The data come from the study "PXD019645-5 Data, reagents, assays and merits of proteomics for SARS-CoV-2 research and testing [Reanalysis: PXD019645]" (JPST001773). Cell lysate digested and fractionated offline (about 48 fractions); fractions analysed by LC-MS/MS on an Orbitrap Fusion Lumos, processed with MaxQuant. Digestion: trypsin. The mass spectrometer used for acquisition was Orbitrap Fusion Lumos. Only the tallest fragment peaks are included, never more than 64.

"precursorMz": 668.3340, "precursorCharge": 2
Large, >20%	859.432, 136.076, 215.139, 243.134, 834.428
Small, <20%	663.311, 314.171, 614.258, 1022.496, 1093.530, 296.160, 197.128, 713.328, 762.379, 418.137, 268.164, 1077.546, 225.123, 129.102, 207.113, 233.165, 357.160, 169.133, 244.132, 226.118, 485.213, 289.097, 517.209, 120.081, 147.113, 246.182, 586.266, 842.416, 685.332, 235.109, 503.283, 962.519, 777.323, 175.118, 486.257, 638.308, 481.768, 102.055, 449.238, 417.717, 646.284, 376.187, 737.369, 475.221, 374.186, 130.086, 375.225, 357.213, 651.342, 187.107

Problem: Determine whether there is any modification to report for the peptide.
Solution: Yes, the peptide bears carbamidomethylation on C7.

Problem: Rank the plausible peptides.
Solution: ELAYPVC[Carbamidomethyl]QEVK 99%

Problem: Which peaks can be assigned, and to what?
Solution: a1 (102.06) | y1-H2O (129.10) | y1-NH3 (130.09) | imm. Y (136.08) | y1 (147.11) | PV-CO internal (169.13) | PV internal (197.13) | AY-CO internal (207.11) | a2 (215.14) | b2-H2O (225.12) | AY internal (235.11) | b2 (243.13) | y2 (246.18) | C[Carbamidomethyl]Q internal (289.10) | b3-H2O (296.16) | b3 (314.17) | PVC[Carbamidomethyl] internal (357.16) | y3-H2O (357.21) | y3 (375.23) | C[Carbamidomethyl]QE internal (418.14) | y4-NH3 (486.26) | y4 (503.28) | VC[Carbamidomethyl]QE internal (517.21) | PVC[Carbamidomethyl]QE internal (614.26) | y5-NH3 (646.28) | y5 (663.31) | PVC[Carbamidomethyl]QEV internal (713.33) | y6 (762.38) | y7 (859.43) | y8 (1022.50) | y9 (1093.53)

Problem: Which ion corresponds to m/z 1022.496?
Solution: The peak at m/z 1022.496 is the ion y8, which here means the last 8 residues (YPVCQEVK), charge 1+.

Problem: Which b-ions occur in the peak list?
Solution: b2 and b3.